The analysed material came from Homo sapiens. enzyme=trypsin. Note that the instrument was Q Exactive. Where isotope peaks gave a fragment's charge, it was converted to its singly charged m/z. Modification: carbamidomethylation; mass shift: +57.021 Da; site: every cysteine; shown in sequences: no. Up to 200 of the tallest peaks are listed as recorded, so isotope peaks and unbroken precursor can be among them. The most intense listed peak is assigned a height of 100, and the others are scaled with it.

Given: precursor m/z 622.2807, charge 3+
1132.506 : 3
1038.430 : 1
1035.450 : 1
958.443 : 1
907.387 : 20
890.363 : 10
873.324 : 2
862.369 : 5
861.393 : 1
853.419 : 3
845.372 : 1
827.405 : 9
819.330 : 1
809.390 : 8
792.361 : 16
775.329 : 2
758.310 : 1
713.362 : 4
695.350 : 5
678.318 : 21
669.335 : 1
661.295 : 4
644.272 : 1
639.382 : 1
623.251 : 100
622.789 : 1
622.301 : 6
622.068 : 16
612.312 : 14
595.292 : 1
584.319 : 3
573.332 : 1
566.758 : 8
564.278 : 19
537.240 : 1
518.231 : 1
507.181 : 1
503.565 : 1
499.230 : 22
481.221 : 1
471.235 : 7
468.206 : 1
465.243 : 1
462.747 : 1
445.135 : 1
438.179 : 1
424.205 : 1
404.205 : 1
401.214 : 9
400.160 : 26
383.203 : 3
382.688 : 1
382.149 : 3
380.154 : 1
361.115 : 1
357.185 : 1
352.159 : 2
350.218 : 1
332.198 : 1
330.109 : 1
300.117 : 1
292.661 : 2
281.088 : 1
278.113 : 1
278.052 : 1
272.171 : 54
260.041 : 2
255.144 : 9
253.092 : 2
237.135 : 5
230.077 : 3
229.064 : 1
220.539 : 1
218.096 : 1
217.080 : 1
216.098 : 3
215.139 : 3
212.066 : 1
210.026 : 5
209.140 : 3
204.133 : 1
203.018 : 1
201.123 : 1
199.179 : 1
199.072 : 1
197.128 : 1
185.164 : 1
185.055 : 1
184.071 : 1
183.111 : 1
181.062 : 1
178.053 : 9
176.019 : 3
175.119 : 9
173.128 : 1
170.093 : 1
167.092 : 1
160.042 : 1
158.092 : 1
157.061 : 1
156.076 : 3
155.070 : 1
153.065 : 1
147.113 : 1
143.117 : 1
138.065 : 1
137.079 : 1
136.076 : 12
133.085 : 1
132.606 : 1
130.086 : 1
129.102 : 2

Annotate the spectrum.
175.119	y1
272.171	y2
401.214	y3
564.278	y4
678.318	y5
792.361	y6
907.387	y7
1038.430	y8
400.160	b3
499.230	b4
612.312	b5
713.362	b6
357.185	b6++
827.405	b7
958.443	b8
537.240	b9++
158.092	y1-NH3
255.144	y2-NH3
383.203	y3-H2O
661.295	y5-NH3
775.329	y6-NH3
890.363	y7-NH3
382.149	b3-H2O
481.221	b4-H2O
695.350	b6-H2O
809.390	b7-H2O
471.235	a4
584.319	a5
197.128	internal-IT-H2O
209.140	internal-HV-CO
215.139	internal-IT
216.098	internal-TN
230.077	internal-N[Deamidated]N
237.135	internal-HV
253.092	internal-DH
278.113	internal-NY
350.218	internal-HVI
352.159	internal-DHV
361.115	internal-NMN[Deamidated]
465.243	internal-DHVI
507.181	internal-N[Deamidated]NNY
136.076	Imm-Y
137.079	Imm-Y isotope

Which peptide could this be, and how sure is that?
FDHVITNMN[Deamidated]NNYEPR
Confidence: 98%